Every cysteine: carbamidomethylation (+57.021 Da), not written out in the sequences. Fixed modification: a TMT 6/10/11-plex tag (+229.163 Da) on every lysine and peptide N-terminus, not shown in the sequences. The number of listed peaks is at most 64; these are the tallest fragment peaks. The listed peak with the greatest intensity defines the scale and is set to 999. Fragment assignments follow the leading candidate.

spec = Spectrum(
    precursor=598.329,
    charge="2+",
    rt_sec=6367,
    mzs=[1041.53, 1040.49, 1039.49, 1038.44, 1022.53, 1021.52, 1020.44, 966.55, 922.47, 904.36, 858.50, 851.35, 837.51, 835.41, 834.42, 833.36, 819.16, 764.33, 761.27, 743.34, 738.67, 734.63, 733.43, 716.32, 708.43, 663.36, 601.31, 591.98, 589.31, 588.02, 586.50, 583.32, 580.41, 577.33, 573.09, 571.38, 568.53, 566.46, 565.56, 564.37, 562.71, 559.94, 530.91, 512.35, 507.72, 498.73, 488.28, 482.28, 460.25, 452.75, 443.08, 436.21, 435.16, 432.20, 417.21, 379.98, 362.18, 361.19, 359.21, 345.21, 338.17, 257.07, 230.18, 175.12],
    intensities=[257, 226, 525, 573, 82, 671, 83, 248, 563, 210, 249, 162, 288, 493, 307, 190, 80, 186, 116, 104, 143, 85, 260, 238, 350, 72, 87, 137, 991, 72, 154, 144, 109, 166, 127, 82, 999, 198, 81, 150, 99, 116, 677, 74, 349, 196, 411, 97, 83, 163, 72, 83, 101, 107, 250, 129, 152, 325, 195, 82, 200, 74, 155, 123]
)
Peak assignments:
y1 +R	175.12
y3 +AV	345.21
y4 +S	432.20
y6 +IY	708.43
y7 +E	837.51
b1 +E	359.21
b2 +E	488.28
b3 +I	601.31
b4 +Y	764.33
b5 +S	851.35
b6 +A	922.47
b7 +V	1021.52
y2-NH3	257.07
y5-H2O	577.33
b3-H2O	583.32
b5-H2O	833.36
a2	460.25
parent-H2O++	589.31
b7 isotope	1022.53
Candidate peptides:
* EEIYSAVR (near certain)
Matched intensity: 34%; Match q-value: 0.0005; Measured neutral mass: 1194.643 Da; Order taken from the database: none

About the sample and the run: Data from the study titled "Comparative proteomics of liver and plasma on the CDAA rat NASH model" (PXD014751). Sample species: Rattus norvegicus. Liver homogenised, or plasma depleted of six abundant proteins; SDS denaturation, TCEP/iodoacetamide, acetone precipitation, trypsin/LysC digest, TMT labelling, high-pH reversed-phase fractionation into 8 fractions; nanoLC C18 75 cm, Orbitrap Fusion Lumos SPS-MS3. Proteins were subjected to digestion with trypsin. Setup: Orbitrap Fusion Lumos, CID. Fragment m/z values are accurate only to about 0.5.